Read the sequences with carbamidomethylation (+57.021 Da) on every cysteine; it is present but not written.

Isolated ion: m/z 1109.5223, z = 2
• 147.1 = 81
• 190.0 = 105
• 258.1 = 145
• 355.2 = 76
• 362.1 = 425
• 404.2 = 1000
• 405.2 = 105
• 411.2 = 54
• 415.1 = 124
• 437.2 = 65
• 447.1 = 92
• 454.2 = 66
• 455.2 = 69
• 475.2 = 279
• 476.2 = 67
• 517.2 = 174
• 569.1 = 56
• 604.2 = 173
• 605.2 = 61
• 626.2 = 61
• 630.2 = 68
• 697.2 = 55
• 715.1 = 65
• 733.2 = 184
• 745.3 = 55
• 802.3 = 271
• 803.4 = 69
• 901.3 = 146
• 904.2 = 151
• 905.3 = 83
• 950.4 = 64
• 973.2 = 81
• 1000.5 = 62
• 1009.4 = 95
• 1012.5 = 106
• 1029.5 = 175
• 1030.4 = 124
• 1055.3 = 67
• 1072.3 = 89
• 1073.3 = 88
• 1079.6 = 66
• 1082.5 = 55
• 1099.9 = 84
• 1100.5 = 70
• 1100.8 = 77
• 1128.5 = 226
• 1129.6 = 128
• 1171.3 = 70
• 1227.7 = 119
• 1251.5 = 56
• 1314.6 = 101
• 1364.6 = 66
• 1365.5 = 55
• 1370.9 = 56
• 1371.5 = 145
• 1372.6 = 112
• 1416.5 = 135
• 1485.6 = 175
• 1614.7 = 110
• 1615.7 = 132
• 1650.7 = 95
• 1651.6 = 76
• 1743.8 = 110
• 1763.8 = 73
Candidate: (+42.01)-M(+15.99)DGLEENGSVVQVGDLLPCK
Est. probability: 99%
Chemical formula: C92H152N24O35S2
Monoisotopic mass: 2217.0293 Da
Mass error: +0.3 ppm
Intensity explained: 75%
Cleavages seen: 17 of 19
Source protein: Zinc finger C2HC domain-containing protein 1A (Zc2hc1a, Q8BJH1)
Taxon: Mus musculus
Precursor neutral mass: 2217.030 Da
Peak identities:
mz,ion
147.1,y1
404.2,y3
517.2,y4
630.2,y5
745.3,y6
802.3,y7
901.3,y8
1029.5,y9
1128.5,y10
1227.7,y11
1314.6,y12
1371.5,y13
1485.6,y14
1614.7,y15
1743.8,y16
190.0,b1
362.1,b3
475.2,b4
604.2,b5
733.2,b6
904.2,b8
1416.5,b13
1012.5,y9-17
715.1,b6-18
973.2,b9-18
1072.3,b10-18
1171.3,b11-18
447.1,a4
1100.5,precursor-18^2
405.2,y3 isotope
476.2,b4 isotope
605.2,b5 isotope
803.4,y7 isotope
905.3,b8 isotope
1030.4,y9 isotope
1129.6,y10 isotope
1372.6,y13 isotope
1615.7,y15 isotope

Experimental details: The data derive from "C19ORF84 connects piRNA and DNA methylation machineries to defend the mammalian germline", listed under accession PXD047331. Species: Mus musculus. Digestion: trypsin. MS instrument: Orbitrap Fusion Lumos | fragmentation: HCD. MS2 resolution: low (0.5 m/z tolerance).